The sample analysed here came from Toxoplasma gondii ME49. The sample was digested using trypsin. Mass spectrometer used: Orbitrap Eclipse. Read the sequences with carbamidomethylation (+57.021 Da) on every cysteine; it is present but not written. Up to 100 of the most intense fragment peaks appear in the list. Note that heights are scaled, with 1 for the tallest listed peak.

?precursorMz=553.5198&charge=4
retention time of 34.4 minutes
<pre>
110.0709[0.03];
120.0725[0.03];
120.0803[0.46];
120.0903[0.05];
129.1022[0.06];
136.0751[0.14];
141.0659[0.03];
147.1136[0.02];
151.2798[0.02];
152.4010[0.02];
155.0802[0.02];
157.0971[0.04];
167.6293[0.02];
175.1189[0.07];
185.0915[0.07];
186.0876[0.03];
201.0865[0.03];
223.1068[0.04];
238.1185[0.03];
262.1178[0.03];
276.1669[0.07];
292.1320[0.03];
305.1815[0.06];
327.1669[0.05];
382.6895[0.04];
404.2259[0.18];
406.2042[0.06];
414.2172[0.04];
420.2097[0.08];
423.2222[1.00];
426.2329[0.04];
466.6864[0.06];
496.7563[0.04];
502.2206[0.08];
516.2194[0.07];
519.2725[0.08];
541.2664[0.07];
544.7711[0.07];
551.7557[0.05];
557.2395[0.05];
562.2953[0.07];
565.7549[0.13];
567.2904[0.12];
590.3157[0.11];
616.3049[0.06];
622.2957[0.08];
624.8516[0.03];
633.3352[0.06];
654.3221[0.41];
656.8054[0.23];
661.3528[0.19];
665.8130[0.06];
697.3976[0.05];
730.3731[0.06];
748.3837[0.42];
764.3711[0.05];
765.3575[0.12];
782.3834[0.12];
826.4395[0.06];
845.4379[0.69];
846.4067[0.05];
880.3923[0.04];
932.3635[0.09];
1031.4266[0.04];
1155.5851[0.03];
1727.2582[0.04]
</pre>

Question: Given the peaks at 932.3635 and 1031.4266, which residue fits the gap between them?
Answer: Peak-to-peak difference 99.0631; matches valine (V), residue mass 99.0684.

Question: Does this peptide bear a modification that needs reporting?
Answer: Modifications to report: none.

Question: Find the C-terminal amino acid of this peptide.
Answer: R, arginine.

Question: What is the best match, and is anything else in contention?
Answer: ANNDNEHHVVLSVQSYQTR, probability 0.99

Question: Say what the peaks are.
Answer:
y1: 175.1189
y2: 276.1669
y3: 404.2259
y4: 567.2904
y5: 654.3221
y6: 782.3834
b2: 186.0876
b8: 932.3635
b8++: 466.6864
b9: 1031.4266
b9++: 516.2194
b10++: 565.7549
b11++: 622.2957
b12++: 665.8130
y6-H2O: 764.3711
y6-NH3: 765.3575
y6-H2O++: 382.6895
b10-NH3++: 557.2395
b12-H2O++: 656.8054
imm H: 110.0709
imm Y: 136.0751
Probably mixed in: RLEQGLEAEAGVGSSR/3 at m/z 553.62, with y4 406.2042, y6 562.2953, y7 633.3352, b6 697.3976, b7 826.4395